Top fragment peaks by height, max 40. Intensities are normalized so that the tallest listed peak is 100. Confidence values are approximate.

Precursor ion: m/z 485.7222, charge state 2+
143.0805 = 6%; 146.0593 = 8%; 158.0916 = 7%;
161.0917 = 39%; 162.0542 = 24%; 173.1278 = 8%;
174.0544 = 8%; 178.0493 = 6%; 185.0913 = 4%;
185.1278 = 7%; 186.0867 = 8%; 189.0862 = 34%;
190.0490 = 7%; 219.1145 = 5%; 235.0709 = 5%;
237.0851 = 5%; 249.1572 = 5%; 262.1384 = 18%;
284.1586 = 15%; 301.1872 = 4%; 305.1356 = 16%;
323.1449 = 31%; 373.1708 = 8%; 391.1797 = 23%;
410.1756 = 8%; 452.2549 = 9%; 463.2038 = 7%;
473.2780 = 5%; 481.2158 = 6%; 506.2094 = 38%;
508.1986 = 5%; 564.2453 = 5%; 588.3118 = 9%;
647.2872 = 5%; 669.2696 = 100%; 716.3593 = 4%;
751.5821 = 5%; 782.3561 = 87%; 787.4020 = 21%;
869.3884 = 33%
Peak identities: {"161.0917": "a2+", "189.0862": "b2+", "262.1384": "y2+", "284.1586": "b3-H2O+", "373.1708": "y3-H2O+", "391.1797": "y3+", "506.2094": "y4+", "669.2696": "y5+", "782.3561": "y6+", "869.3884": "y7+"}
Top hit: TSLYDEDK (high, 99%)
Formula: C41H63N9O18
Calculated monoisotopic mass: 969.4291 Da
Error: +0.8 ppm
Backbone bonds with an ion: 6 of 7
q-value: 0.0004
Organism: Homo sapiens
Termini: one end was not made by the enzyme

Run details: This one is from Homo sapiens. Conditions of this sample: strain: HCT116; material: cells; treatment: doxorubicin and biotin; dose: doxorubicin 1 µM; biotin 50 µM; time: 24 h; medium: McCoy's 5A with dialyzed FBS; extract: streptavidin enrichment of biotinylated proteins. The sample was digested using trypsin. Source instrument: Q Exactive. Peaks come from MaxQuant's processed lists, in which most multiply charged fragments are given as 1+.